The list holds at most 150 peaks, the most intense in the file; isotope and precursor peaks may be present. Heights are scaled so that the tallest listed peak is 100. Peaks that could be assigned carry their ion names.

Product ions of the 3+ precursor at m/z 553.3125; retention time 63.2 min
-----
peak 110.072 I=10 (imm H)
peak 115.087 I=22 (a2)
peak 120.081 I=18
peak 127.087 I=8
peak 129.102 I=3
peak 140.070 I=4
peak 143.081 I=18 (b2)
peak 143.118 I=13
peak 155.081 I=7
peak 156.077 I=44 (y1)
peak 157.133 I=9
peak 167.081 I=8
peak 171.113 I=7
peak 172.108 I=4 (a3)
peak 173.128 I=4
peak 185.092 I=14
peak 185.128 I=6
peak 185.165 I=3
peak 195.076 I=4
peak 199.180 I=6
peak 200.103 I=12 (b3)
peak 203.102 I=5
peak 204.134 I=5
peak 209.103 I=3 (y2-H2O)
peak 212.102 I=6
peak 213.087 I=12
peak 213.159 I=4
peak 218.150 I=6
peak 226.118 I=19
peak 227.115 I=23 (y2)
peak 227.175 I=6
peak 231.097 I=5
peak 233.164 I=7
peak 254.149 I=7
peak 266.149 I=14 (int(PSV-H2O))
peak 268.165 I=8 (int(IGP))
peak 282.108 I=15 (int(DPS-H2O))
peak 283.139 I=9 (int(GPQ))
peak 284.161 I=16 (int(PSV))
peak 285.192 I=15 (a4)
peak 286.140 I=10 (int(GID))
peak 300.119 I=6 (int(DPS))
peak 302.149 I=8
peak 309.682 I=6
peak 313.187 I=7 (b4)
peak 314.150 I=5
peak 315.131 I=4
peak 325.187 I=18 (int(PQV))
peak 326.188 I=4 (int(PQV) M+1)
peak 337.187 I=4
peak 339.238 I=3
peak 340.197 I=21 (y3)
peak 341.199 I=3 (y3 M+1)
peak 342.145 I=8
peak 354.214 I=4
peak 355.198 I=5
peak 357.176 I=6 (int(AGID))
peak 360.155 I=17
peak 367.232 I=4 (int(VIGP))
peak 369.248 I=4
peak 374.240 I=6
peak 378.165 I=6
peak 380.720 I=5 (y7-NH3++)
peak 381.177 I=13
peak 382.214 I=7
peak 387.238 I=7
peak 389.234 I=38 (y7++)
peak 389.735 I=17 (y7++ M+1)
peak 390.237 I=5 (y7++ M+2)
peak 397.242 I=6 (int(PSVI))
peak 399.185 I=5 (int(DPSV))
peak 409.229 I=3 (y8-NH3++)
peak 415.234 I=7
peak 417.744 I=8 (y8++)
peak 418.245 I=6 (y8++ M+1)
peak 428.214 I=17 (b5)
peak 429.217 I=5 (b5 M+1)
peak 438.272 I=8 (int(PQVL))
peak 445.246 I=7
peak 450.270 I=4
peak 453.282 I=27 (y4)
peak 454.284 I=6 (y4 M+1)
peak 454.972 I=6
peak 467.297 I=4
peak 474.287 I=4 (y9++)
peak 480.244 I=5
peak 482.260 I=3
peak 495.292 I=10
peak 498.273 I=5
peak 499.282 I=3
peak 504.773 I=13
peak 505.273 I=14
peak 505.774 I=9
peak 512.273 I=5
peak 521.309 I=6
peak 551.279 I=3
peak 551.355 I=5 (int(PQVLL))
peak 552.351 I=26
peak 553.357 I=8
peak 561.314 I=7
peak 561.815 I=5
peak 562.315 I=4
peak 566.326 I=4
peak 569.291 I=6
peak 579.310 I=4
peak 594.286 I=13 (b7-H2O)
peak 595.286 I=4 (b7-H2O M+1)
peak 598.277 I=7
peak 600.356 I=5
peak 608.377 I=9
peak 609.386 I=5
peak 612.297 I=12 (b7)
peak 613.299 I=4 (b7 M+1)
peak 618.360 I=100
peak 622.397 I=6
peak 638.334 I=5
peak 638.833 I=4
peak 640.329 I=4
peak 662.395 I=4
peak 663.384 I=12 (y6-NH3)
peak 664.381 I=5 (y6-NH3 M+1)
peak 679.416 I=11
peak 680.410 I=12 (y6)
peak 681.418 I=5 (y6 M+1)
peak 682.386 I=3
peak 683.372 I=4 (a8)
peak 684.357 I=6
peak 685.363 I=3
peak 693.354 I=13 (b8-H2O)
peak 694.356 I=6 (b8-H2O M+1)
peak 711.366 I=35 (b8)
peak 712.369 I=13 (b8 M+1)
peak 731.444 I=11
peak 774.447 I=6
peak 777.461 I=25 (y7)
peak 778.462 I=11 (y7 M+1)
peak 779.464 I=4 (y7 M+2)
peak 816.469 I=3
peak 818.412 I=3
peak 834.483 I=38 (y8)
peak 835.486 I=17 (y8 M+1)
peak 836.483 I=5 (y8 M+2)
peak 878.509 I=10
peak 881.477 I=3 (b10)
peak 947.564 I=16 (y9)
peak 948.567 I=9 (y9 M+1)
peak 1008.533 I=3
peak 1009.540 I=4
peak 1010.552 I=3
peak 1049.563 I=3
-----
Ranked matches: {"AAGIDPSVIGPQVLLAH": 0.99}
Molecular formula: C75H124N20O22
Cleavages seen: 13 of 16

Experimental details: The origin of the sample is Homo sapiens. Ions fragmented via HCD.